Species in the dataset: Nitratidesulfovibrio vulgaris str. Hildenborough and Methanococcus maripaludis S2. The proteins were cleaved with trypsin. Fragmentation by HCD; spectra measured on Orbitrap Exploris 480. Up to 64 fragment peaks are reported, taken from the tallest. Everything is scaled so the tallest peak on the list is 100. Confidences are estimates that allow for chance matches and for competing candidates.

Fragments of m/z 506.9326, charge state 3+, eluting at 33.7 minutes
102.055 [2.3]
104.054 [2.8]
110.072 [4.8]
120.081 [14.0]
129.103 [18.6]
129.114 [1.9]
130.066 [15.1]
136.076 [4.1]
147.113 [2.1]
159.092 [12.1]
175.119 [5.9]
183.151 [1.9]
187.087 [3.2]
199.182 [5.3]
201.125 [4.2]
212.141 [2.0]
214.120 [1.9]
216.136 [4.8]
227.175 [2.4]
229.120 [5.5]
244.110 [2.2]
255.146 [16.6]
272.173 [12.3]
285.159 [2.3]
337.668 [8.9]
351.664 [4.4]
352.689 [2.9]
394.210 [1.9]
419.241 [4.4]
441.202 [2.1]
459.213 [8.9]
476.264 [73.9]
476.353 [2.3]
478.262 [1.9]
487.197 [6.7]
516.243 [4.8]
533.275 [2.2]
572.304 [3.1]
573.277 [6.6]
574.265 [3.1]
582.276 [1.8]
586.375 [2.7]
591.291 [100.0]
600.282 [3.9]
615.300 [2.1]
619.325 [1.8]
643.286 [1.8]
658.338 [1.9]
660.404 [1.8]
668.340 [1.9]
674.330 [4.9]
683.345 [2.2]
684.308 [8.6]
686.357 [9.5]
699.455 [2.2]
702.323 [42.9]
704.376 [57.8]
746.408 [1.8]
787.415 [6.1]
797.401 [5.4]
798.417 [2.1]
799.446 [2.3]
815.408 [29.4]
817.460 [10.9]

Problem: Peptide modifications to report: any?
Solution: Yes; deamidation on N5.

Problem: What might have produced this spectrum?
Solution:
- SKGAN[Deamidated]GWLLDGFPR (confidence 0.95)

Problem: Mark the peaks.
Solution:
- 120.08: immonium F
- 129.11: immonium R
- 159.09: immonium W
- 175.12: y1+
- 199.18: internal LL-CO
- 201.13: internal LD-CO
- 216.14: b2+
- 227.18: internal LL
- 229.12: internal LD
- 244.11: internal GW
- 255.15: b3-H2O+
- 272.17: y2+
- 351.66: b7++
- 352.69: y6++
- 419.24: y3+
- 476.26: y4+
- 516.24: b6+
- 573.28: y5-H2O+
- 574.27: y5-NH3+
- 591.29: y5+
- 615.30: b12-H2O++
- 674.33: a7+
- 684.31: b7-H2O+
- 702.32: b7+
- 704.38: y6+
- 787.42: a8+
- 797.40: b8-H2O+
- 799.45: y7-H2O+
- 815.41: b8+
- 817.46: y7+

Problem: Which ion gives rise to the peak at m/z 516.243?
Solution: The ion observed at m/z 516.243 is b6+. It represents the first 6 residues (SKGANG), charge 1+.

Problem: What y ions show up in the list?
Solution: y1, y2, y3, y4, y5, y6 and y7.

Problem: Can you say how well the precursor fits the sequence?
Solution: By calculation the m/z is 506.9282, which means an error of +8.7 ppm.

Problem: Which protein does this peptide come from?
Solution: Adenylate kinase (adk, Q72AR0, Nitratidesulfovibrio vulgaris), residues 74 to 87.